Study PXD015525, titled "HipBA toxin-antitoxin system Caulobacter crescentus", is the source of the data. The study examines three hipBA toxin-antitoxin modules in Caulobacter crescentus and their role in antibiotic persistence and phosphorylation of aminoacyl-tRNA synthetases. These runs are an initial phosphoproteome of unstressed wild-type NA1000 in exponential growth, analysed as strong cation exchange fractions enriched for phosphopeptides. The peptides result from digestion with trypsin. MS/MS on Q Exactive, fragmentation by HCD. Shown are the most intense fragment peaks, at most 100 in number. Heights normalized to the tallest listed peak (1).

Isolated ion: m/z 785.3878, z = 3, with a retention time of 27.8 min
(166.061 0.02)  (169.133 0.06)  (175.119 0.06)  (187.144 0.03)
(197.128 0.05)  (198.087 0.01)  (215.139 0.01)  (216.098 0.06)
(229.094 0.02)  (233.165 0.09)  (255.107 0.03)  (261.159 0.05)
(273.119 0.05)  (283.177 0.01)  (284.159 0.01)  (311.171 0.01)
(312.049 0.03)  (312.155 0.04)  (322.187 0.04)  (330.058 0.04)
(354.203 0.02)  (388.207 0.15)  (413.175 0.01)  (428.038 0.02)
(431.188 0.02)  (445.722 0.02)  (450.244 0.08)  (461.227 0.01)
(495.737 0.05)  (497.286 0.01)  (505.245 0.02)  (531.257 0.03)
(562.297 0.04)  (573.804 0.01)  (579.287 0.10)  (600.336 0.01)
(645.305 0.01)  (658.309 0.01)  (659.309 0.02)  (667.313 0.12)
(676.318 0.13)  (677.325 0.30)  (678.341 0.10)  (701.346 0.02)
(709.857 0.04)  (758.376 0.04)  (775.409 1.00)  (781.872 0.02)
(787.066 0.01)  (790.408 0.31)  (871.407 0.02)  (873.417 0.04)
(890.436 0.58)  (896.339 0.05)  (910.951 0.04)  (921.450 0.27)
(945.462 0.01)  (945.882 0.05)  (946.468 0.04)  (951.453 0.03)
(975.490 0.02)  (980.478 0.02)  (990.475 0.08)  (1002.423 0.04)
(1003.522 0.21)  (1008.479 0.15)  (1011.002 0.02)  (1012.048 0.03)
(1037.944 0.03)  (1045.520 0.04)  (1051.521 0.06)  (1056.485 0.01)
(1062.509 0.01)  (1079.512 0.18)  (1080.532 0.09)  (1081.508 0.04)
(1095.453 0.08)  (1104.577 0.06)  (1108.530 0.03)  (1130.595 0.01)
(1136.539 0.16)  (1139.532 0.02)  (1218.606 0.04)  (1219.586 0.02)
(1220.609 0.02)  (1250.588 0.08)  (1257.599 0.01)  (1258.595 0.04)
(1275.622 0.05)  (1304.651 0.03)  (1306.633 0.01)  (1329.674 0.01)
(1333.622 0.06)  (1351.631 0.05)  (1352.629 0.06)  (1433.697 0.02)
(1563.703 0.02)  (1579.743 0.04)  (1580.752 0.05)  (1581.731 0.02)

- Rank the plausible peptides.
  {"RLYEDIMSAGNTIDPVEQFR": "99%"}

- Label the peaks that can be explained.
  y1 175.119
y2 322.187
y3 450.244
y4 579.287
y6 775.409
y6++ 388.207
y7 890.436
y7++ 445.722
y8 1003.522
y9 1104.577
y10 1218.606
y11 1275.622
y13 1433.697
b4 562.297
b5 677.325
b6 790.408
b7 921.450
b7++ 461.227
b8 1008.479
b9 1079.512
b10 1136.539
b11 1250.588
b12 1351.631
b12++ 676.318
b14 1579.743
y6-NH3 758.376
y7-NH3 873.417
y11-NH3 1258.595
b5-H2O 659.309
b8-H2O 990.475
b8-H2O++ 495.737
b9-H2O++ 531.257
b12-H2O 1333.622
b12-H2O++ 667.313
b19-H2O++ 1081.508
a9 1051.521
int PV-CO 169.133
int TI-CO 187.144
int PV 197.128
int NT-H2O 198.087
int TI 215.139
int NT 216.098
int GNT-H2O 255.107
int GNT 273.119
int DPV 312.155
b12 iso1 1352.629
b14 iso1 1580.752

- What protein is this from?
  Peptidyl-dipeptidase DCP (CCNA_03816, A0A0H3CG38), residues 665 to 684.